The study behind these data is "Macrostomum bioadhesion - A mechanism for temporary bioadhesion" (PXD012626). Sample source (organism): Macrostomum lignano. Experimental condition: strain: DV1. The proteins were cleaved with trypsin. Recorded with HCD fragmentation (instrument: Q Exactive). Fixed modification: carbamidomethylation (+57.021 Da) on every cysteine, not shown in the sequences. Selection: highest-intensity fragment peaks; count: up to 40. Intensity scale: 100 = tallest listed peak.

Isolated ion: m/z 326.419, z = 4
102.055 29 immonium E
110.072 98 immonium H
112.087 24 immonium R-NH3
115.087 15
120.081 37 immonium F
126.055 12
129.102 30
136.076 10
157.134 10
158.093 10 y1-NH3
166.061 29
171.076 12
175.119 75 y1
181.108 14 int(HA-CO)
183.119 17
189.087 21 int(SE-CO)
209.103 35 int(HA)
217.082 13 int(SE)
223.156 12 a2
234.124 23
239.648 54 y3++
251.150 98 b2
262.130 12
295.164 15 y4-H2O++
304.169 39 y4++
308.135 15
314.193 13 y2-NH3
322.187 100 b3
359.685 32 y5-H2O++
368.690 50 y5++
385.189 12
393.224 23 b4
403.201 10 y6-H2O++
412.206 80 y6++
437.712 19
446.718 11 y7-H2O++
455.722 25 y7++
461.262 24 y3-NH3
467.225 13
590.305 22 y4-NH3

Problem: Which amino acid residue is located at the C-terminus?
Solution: Arginine, symbol R.

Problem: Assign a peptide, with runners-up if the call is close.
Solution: IHAASSEEFRR
Probability: 99%

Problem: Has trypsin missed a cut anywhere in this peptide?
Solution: 1 found, after R10.

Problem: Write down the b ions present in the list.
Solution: b2, b3 and b4.

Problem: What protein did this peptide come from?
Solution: VWFD domain-containing protein (BOX15_Mlig008746g5, A0A267G4B8), residues 601 to 611; it is shared, with other genes numbering 2.

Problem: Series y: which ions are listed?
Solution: y1, y3, y4, y5, y6 and y7.